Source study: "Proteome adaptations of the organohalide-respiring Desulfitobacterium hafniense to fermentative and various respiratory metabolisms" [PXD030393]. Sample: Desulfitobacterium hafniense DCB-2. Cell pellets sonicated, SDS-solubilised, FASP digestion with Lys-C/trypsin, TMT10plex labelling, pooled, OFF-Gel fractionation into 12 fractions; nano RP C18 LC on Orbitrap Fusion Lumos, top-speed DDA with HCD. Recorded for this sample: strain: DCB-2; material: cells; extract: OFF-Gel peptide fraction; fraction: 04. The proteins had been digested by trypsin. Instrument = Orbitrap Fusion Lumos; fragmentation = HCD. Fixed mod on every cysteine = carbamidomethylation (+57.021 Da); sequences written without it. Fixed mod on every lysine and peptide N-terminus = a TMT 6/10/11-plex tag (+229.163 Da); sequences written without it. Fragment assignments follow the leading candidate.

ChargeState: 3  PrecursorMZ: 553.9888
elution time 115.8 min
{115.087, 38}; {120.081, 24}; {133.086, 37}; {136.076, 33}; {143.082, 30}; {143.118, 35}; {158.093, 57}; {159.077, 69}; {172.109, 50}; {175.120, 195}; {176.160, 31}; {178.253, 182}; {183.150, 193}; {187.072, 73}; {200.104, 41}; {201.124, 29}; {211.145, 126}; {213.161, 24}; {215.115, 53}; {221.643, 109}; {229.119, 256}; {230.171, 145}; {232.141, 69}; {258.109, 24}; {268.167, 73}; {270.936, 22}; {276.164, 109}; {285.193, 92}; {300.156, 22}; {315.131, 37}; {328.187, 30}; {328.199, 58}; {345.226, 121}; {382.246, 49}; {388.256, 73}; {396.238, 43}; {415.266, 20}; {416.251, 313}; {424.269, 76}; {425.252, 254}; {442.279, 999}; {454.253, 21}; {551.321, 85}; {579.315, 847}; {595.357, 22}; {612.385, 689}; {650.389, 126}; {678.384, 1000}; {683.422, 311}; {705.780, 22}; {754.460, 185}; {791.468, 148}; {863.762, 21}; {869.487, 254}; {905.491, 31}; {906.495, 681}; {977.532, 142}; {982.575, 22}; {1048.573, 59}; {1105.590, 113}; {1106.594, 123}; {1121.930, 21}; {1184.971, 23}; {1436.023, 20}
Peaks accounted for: {"y1": 175.120, "y2": 232.141, "y3": 345.226, "y4": 442.279, "y4^2+": 221.643, "y6": 612.385, "y7": 683.422, "y8": 754.460, "y9": 869.487, "y10": 982.575, "b1": 416.251, "b2": 579.315, "b3": 678.384, "b4": 791.468, "b5": 906.495, "b6": 977.532, "b7": 1048.573, "b8": 1105.590, "y1-NH3": 158.093, "y2-NH3": 215.115, "y3-NH3": 328.199, "y4-H2O": 424.269, "y4-NH3": 425.252, "y6-NH3": 595.357, "a1": 388.256, "a2": 551.321, "a3": 650.389, "internal AA-CO": 115.087, "internal AA": 143.082, "internal DA-CO": 159.077, "internal LP-CO": 183.150, "internal DA": 187.072, "internal AAG": 200.104, "internal ID-CO": 201.124, "internal LP": 211.145, "internal VI": 213.161, "internal ID": 229.119, "internal DAA": 258.109, "internal GLP": 268.167, "internal IDA": 300.156, "internal DAAG": 315.131, "internal VID": 328.187, "Imm-Y": 136.076, "intact tag": 230.171, "b8 isotope": 1106.594}
Peptide candidates:
#1 WYVIDAAGLPLGR: secure
Modified residues: only the fixed ones; Calculated mass: 1658.9347 Da; Bonds covered: 12 of 12